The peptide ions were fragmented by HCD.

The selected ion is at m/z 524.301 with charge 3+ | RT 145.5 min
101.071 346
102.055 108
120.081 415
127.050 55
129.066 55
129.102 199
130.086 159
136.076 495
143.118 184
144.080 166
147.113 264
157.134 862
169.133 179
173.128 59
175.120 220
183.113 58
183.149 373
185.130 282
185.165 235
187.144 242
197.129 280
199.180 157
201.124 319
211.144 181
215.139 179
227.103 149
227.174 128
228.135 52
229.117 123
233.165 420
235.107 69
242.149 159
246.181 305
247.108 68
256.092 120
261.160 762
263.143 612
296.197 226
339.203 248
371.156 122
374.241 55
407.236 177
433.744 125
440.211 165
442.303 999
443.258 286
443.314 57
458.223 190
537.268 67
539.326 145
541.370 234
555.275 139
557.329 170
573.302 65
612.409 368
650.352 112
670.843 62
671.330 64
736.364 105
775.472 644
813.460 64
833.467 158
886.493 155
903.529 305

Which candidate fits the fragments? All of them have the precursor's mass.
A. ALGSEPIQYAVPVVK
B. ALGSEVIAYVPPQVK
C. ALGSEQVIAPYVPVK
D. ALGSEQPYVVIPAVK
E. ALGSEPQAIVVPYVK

A

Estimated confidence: confident
Fragment ions:
y1 147.113
y2 246.181
y3++ 173.128
y4 442.303
y5 541.370
y6 612.409
y7 775.472
y8 903.529
b2 185.130
b3 242.149
b5 458.223
b6 555.275
y1-H2O 129.102
y1-NH3 130.086
y8-NH3 886.493
b5-H2O 440.211
b6-H2O 537.268
b7-H2O 650.352
a2 157.134
internal-VP-CO 169.133
internal-PI-CO 183.149
internal-VP 197.129
internal-PI 211.144
internal-EP 227.103
internal-YA 235.107
internal-VPV 296.197
internal-PIQ 339.203
internal-GSEP 371.156
internal-PIQYA 573.302
imm(Q) 101.071
imm(E) 102.055
imm(Y) 136.076